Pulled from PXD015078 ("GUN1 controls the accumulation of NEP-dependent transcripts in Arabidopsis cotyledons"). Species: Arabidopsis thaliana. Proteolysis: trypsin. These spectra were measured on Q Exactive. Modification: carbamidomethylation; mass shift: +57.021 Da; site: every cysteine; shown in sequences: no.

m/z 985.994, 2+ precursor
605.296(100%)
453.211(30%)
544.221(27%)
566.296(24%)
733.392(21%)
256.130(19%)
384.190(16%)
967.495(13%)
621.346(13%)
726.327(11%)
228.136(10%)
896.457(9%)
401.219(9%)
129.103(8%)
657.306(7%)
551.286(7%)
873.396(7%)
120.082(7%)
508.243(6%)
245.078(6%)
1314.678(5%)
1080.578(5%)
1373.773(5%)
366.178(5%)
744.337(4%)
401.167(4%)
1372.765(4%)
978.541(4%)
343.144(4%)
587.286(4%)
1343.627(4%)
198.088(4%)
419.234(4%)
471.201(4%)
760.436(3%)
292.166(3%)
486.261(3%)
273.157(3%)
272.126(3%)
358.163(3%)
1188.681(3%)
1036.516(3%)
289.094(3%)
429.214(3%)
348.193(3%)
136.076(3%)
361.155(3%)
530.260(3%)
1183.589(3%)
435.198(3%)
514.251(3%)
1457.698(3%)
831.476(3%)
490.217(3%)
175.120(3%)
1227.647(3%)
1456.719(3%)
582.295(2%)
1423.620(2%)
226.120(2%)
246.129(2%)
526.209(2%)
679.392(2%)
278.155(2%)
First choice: [+27.9949]-QVQCISFIAYKPPSFTG, 90%
Modifications: formylation on the N-terminus
Monoisotopic mass: 1969.9608 Da
Cleavages seen: 11 of 16
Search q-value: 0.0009
Organism: Arabidopsis thaliana
Observed mass: 1969.973 Da
Residues whose order the peaks leave open: Q1-V2, P13-G17
Peak annotations:
F immonium: 120.082
Y immonium: 136.076
a2: 228.136
b2: 256.130
internal YK: 292.166
internal CIS-H2O: 343.144
internal ISF: 348.193
internal CIS: 361.155
b3-H2O: 366.178
b3: 384.190
internal SFIA: 419.234
internal PPSF: 429.214
y5: 508.243
b4-H2O: 526.209
internal PPSFT: 530.260
b4: 544.221
y6-H2O: 587.286
y6: 605.296
b5: 657.306
b6-H2O: 726.327
y7: 733.392
b6: 744.337
b7-H2O: 873.396
y8: 896.457
y9: 967.495
y10: 1080.578
y11: 1227.647
y12: 1314.678